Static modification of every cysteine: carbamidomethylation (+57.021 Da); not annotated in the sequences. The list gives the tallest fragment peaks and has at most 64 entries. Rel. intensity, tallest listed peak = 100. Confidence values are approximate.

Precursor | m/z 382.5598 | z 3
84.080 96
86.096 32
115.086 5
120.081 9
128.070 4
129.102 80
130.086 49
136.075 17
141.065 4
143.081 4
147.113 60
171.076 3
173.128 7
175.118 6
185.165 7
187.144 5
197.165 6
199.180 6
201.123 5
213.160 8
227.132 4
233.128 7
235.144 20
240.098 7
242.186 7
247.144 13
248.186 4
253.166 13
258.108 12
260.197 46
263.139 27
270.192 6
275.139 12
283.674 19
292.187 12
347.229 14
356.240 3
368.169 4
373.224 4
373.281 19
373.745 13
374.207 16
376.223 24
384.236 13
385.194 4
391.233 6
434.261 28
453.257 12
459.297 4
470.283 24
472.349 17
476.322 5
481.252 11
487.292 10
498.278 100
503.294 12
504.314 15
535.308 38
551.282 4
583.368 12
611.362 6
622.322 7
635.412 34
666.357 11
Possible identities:
  IRNNLTSSLK, 99%
Modified residues: none
Error: +1.0 ppm
Bond coverage: 8 of 9
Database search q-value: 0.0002
Protein match: dihydrolipoyl dehydrogenase (KIW84_040884, A0A9D4X8H0)
Location: 175-184
Taxon: Pisum sativum
Neutral mass: 1144.658 Da
Order taken from the database: I1-R2
Matched peaks: 84.080 [immonium K-NH3], 86.096 [immonium L/I], 129.102 [y1-H2O], 130.086 [y1-NH3], 147.113 [y1], 242.186 [y2-H2O], 253.166 [b2-NH3], 260.197 [y2], 270.192 [b2], 347.229 [y3], 356.240 [a3], 384.236 [b3], 385.194 [RNN internal], 434.261 [y4], 470.283 [a4], 481.252 [b4-NH3], 498.278 [b4], 535.308 [y5], 583.368 [a5], 611.362 [b5]

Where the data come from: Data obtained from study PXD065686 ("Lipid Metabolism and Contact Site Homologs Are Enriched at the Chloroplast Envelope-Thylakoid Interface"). This sample is of Lathyrus oleraceus origin. Sample conditions: material: chloroplast membrane fraction; extract: sucrose gradient membrane fraction, in-gel tryptic digest. The peptides come from proteins digested with trypsin. Spectra from Orbitrap Eclipse.